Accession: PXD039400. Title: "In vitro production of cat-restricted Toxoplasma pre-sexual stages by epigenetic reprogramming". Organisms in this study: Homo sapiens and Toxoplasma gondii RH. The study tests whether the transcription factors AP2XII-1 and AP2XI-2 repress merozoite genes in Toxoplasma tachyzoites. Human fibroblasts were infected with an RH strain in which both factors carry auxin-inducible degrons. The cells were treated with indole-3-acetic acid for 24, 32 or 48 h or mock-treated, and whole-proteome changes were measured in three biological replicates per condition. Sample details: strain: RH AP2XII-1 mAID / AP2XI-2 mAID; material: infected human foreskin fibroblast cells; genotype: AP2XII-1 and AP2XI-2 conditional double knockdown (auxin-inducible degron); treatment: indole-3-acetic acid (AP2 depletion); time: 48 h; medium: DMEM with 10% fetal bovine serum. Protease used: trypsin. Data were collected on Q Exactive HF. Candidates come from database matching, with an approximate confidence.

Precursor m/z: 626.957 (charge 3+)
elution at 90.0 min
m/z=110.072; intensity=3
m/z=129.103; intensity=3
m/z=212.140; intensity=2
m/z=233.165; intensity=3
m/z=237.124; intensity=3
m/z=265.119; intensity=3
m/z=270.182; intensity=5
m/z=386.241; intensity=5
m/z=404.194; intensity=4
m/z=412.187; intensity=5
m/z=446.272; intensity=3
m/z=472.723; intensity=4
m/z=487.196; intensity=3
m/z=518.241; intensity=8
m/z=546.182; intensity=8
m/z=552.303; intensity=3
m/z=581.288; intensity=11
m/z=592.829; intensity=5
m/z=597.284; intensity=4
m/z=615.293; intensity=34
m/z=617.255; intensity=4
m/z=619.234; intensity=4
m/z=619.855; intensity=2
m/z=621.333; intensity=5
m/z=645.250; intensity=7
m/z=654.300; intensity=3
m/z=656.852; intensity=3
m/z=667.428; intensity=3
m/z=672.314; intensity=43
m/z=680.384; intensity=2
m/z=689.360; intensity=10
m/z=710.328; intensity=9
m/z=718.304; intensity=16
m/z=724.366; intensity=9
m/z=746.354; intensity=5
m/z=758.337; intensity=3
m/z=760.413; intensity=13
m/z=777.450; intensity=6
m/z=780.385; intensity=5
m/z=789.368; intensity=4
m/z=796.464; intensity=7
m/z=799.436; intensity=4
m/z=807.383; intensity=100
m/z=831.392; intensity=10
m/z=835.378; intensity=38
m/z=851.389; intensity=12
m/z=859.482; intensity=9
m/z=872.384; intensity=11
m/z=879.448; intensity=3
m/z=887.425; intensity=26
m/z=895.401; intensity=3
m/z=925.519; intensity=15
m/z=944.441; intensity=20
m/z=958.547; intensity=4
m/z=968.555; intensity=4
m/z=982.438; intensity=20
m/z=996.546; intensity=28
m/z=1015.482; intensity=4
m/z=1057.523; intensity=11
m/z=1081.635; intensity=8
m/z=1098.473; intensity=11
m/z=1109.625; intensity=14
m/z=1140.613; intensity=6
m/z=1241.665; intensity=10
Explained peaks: 129.103 [y1-18], 237.124 [a2], 265.119 [b2], 412.187 [b3], 872.384 [y7], 1098.473 [y9]
Ranked matches:
* TYFLQQPEYC[Carbamidomethyl]AETTK, 90%
Modified residues: carbamidomethylation on C10; Molecular formula: C84H123N19O28S; Matched intensity: 5%; Bond coverage: 4 of 14; Precursor neutral mass: 1877.849 Da; Order not fixed by the main ion series: T1-Y2, L4-Q6, P7-E8, Y9-K15
Probable second peptide in the scan: GVLFYGPPGC[Carbamidomethyl]GK [z=2] - 270.182 [b3], 518.241 [y5], 615.293 [y6], 672.314 [y7], 835.378 [y8]